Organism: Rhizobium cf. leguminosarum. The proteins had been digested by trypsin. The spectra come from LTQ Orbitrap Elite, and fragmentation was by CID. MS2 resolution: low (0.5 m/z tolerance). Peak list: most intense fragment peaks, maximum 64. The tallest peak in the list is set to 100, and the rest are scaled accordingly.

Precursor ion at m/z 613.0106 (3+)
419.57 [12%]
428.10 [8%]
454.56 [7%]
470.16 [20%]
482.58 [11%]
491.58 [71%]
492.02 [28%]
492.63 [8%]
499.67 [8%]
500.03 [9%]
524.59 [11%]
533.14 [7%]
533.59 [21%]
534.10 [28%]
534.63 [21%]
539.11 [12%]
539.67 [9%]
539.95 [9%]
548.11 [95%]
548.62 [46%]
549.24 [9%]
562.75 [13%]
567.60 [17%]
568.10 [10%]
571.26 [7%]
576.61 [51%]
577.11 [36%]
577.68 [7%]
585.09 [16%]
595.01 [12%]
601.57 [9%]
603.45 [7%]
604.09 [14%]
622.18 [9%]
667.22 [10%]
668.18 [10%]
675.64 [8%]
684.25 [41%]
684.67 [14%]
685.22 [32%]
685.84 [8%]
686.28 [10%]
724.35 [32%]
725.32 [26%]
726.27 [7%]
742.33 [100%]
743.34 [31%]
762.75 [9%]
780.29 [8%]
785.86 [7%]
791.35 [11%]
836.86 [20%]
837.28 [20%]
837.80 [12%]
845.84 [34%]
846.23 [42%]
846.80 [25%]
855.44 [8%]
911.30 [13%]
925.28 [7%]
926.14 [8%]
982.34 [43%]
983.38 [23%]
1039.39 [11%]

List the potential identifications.
1. TFHPSVLEAIGNTPLIK (prob. 99%)

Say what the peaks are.
y4 470.16, y5 571.26, y7 742.33, y8 855.44, y8²⁺ 428.10, y11²⁺ 585.09, b8 911.30, b9 982.34, b9²⁺ 491.58, b10²⁺ 548.11, b11²⁺ 576.61, b13²⁺ 684.25, b16²⁺ 846.23, y9-H2O²⁺ 454.56, y15-H2O²⁺ 785.86, y7+i 743.34, b9+i 983.38

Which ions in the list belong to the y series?
y4, y5, y7, y8 and y11.

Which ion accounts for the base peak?
For m/z 742.33, the assignment is y7: the last 7 residues (GNTPLIK), charge 1+.

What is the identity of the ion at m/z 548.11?
The peak at m/z 548.11 is b10²⁺: the first 10 residues (TFHPSVLEAI), charge 2+.